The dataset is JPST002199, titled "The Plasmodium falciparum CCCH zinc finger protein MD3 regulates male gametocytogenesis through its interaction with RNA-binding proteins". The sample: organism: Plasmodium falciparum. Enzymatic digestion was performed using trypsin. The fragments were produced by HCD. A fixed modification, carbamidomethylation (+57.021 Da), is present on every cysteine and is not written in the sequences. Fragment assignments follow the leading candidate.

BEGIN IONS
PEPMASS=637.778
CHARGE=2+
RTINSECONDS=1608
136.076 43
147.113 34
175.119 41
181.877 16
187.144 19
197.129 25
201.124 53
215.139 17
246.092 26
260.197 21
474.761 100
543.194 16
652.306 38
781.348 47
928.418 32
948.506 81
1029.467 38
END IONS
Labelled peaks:
m/z 175.12: y1
m/z 652.31: y5
m/z 781.35: y6
m/z 928.42: y7
m/z 1029.47: y8
m/z 246.09: b2
ID: MNTFENSFER [99%]
Modifications: none
Elemental formula: C54H79N15O19S
Matched intensity: 34%
Cleavages seen: 5 of 9
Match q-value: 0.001
Neutral mass: 1273.541 Da